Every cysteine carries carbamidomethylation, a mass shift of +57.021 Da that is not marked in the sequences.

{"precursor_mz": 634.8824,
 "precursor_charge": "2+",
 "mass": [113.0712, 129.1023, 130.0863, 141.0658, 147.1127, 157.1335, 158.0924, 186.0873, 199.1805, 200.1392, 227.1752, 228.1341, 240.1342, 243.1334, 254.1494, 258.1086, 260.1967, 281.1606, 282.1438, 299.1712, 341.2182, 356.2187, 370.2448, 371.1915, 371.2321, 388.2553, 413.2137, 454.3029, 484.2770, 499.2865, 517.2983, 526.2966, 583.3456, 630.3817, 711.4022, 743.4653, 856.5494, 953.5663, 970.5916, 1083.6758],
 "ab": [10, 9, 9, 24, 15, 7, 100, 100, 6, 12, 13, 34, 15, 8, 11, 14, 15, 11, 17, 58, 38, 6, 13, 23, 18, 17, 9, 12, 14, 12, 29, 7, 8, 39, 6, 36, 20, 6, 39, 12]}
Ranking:
  NAINLLLEQIK (prob. 0.99)
PTMs: none; Molecular formula: C57H101N15O17; Theoretical neutral mass: 1267.7500 Da; Precursor error: +0.2 ppm; Bond coverage: 9 of 10; Neutral mass: 1267.750 Da
Peak identities:
- a2, 158.0924
- b2, 186.0873
- b3, 299.1712
- y5, 630.3817
- y8, 970.5916
- INL internal, 341.2182
- y6, 743.4653
- IN internal, 228.1341
- y4, 517.2983
- LEQ internal, 371.1915
- y7, 856.5494
- y3-NH3, 371.2321
- y3, 388.2553
- b3-NH3, 282.1438
- y1, 147.1127
- y2, 260.1967
- LLEQ internal, 484.2770
- EQ internal, 258.1086
- LL internal, 227.1752
- y3-H2O, 370.2448
- y4-H2O, 499.2865
- IN-CO internal, 200.1392
- INLL internal, 454.3029
- y9, 1083.6758
- b3-H2O, 281.1606
- b4, 413.2137
- y1-H2O, 129.1023
- y1-NH3, 130.0863
- LE internal, 243.1334
- b5, 526.2966
- y8-NH3, 953.5663
- LL-CO internal, 199.1805
- LLE internal, 356.2187

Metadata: The study's record names Spodoptera frugiperda and Trichoplusia ni. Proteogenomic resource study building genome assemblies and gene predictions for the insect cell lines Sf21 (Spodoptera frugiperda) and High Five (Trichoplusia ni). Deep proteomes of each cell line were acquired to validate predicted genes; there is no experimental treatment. Sample details: strain: Sf21; material: cells; extract: tryptic peptides, high pH reversed-phase prefractionated; method: MaxQuant Andromeda peak list, HCD FTMS. The proteins underwent trypsin digestion. Fragment peaks have been charge-reduced to 1+ wherever their charge could be determined.